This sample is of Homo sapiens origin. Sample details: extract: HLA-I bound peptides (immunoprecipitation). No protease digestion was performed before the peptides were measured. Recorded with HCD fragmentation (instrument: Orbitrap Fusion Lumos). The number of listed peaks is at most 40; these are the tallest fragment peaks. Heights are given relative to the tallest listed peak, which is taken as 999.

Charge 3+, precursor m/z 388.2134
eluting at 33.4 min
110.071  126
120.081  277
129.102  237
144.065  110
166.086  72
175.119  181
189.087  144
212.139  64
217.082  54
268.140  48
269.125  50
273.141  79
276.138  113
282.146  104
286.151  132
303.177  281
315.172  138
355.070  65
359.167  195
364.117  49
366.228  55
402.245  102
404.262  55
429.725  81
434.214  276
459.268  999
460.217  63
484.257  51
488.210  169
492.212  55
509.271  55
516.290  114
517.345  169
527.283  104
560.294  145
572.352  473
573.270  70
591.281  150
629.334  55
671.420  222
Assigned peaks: 175.119: y(1), 189.087: a(2), 217.082: b(2), 276.138: internal-M(+15.99)K, 286.151: y(2)-NH3, 303.177: y(2), 364.117: b(3), 402.245: y(3), 459.268: y(4), 492.212: b(4), 527.283: b(5)-CH4SO, 572.352: y(5), 573.270: b(5)-H2O, 591.281: b(5), 671.420: y(6)
Call: DTM(+15.99)KVLGVQR [99%]
Mods: oxidation on M3
Elemental formula: C48H87N15O16S
Theoretical neutral mass: 1161.6176 Da
Precursor error: +0.7 ppm
Share of listed intensity explained: 52%
Source protein: Exocyst complex component 4 (EXOC4, Q96A65)
Residues: 565-574
Protein's organism: Homo sapiens
Precursor neutral mass: 1161.618 Da
Stretches of unproven order: D1-T2